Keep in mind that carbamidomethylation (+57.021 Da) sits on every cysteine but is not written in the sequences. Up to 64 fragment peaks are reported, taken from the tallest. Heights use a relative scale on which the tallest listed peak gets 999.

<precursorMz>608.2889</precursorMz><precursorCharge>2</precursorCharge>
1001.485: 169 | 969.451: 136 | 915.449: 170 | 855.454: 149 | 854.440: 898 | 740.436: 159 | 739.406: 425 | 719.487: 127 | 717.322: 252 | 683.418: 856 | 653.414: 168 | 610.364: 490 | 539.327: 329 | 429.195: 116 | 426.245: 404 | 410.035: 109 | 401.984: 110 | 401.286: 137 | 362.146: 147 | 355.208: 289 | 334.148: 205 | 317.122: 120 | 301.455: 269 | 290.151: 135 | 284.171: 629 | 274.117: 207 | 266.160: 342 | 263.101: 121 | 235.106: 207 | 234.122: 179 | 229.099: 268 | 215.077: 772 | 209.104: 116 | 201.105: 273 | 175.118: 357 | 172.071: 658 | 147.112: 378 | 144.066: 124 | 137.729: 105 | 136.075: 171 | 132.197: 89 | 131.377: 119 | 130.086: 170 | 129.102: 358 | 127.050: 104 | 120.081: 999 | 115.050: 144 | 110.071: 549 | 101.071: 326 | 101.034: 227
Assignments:
m/z 120.081: F immonium
m/z 854.440: y8
m/z 215.077: b2
m/z 284.171: y2
m/z 110.071: H immonium
m/z 610.364: y6
m/z 739.406: y7
m/z 426.245: y4
m/z 147.112: y1
m/z 129.102: y1-H2O
m/z 266.160: y2-H2O
m/z 539.327: y5
m/z 355.208: y3
m/z 101.034: b1
m/z 235.106: internal FD-CO
m/z 334.148: a3
m/z 130.086: y1-NH3
m/z 362.146: b3
m/z 263.101: internal FD
m/z 429.195: internal DEAL
m/z 209.104: internal AH
Possible identities: {"[Carbamyl]-GNFDEALAAHK": "90%"}
Theoretical neutral mass: 1214.5680 Da
Precursor mass error: -3.9 ppm
Matched intensity: 57%
Backbone bonds with an ion: 10 of 10
Neutral mass: 1214.563 Da

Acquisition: The sample is from Sus scrofa domesticus. The protein sample was treated with trypsin for digestion. Recorded with HCD fragmentation (instrument: Q Exactive HF).